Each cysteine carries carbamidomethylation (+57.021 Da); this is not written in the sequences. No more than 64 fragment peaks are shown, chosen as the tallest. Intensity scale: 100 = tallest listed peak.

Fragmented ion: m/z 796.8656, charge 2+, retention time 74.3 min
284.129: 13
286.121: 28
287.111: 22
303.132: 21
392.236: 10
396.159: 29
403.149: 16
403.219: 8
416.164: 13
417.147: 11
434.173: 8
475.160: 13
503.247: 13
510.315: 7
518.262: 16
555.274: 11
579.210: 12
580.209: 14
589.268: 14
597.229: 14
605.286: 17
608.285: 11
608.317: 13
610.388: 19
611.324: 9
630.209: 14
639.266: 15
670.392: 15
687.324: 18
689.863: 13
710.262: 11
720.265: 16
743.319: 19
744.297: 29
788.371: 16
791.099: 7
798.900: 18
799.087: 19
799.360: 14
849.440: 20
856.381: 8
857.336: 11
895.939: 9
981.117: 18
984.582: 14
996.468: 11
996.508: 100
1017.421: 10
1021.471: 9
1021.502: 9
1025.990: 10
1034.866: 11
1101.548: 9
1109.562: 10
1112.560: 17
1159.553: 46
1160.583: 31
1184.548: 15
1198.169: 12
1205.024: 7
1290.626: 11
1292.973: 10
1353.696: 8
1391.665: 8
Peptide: NSTMYFEITDFPK (prob. 0.90)
Modified residues: none | Chemical formula: C73H105N15O23S | Matched intensity: 25% | Organism: Flavobacterium johnsoniae | Measured neutral mass: 1591.717 Da
Fragment matches: 996.508 (y8); 396.159 (int(TMY)); 303.132 (b3); 849.440 (y7); 687.324 (y11-H2O++); 580.209 (b5-NH3); 416.164 (b4-H2O); 417.147 (b4-NH3); 1290.626 (y10); 1391.665 (y11); 434.173 (b4)

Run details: Sampled organism(s): Flavobacterium johnsoniae. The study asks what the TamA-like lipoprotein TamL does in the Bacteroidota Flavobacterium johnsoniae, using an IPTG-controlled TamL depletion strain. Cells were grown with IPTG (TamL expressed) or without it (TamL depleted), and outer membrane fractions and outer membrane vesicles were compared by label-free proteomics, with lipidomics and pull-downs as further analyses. The sample: medium: CYE medium. Digestion was done with trypsin. MS used: timsTOF Pro.